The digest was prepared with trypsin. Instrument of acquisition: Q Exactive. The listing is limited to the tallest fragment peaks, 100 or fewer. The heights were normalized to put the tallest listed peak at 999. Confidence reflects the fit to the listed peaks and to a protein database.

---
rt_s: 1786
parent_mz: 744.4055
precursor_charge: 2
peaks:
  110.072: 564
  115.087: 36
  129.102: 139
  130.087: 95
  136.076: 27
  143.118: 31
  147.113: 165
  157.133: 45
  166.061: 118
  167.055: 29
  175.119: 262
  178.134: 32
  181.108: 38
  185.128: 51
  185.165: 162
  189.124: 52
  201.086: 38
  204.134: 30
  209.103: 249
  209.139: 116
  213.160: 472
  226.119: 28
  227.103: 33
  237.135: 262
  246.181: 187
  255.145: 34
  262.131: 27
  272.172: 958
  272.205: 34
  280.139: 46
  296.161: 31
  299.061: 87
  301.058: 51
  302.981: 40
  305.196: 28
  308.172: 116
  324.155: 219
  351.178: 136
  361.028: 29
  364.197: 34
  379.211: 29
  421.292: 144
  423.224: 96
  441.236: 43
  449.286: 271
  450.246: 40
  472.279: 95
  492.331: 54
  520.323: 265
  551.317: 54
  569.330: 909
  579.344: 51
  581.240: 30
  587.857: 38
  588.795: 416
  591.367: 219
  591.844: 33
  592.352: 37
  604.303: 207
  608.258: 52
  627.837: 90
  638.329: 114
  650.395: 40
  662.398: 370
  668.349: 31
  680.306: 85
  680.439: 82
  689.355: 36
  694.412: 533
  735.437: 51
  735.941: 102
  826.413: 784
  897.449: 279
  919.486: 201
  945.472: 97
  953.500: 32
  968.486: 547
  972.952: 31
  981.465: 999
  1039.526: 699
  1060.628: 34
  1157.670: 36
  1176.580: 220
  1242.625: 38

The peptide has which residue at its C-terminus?
K, lysine.

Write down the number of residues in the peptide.
14 residues in total.

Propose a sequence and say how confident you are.
LVVHAAAPC[+57.0215]PPEVK - 99%

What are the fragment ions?
imm H = 110.072 | y1-H2O = 129.102 | y1-NH3 = 130.087 | y1 = 147.113 | int HA-CO = 181.108 | a2 = 185.165 | int HA = 209.103 | int VH-CO = 209.139 | b2 = 213.160 | int PE = 227.103 | int VH = 237.135 | y2 = 246.181 | int HAA = 280.139 | int VHA = 308.172 | int PPE = 324.155 | int HAAA = 351.178 | int VHAA = 379.211 | a4 = 421.292 | int PPEV = 423.224 | b4 = 449.286 | y4 = 472.279 | a5 = 492.331 | b5 = 520.323 | y5-H2O = 551.317 | y5 = 569.330 | int PC[+57.0215]PPE = 581.240 | y11(2+) = 588.795 | b6 = 591.367 | y12(2+) = 638.329 | b7 = 662.398 | int PC[+57.0215]PPEV = 680.306 | y7 = 826.413 | y8 = 897.449 | b9 = 919.486 | y9 = 968.486 | y10 = 1039.526 | y11 = 1176.580 | b12 = 1242.625